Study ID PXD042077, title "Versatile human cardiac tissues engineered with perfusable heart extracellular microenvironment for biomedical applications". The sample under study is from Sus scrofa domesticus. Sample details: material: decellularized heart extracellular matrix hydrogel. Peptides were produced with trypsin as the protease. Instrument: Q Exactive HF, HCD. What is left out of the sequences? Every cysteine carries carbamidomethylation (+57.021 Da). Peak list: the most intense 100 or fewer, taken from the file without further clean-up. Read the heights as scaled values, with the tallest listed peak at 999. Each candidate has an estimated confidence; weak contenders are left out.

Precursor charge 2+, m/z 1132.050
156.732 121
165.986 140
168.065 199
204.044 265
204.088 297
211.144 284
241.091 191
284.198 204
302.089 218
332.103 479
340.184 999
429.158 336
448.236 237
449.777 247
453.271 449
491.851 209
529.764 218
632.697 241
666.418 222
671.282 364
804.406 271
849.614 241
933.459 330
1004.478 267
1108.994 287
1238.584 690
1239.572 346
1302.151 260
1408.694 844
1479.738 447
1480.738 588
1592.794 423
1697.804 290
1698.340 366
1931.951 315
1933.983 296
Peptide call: (+43.01)-CQPLELAGLSFAELQDLCR - fairly high, 90%
Theoretical neutral mass: 2262.0773 Da
Share of listed intensity explained: 52%
Backbone bonds with an ion: 11 of 18
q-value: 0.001
Measured neutral mass: 2262.085 Da
Residues the ladder does not order: L4-E5, G8-L9, S10-F11, L14-D16, L17-R19
Annotation: 1408.694 -> y12, 1238.584 -> y10, 1480.738 -> y13 iso1, 332.103 -> b2, 453.271 -> int. PLEL, 1479.738 -> y13, 1592.794 -> y14, 671.282 -> b5, 429.158 -> b3, 933.459 -> y7, 211.144 -> int. PL, 804.406 -> y6, 1004.478 -> y8, 204.044 -> b1, 448.236 -> y3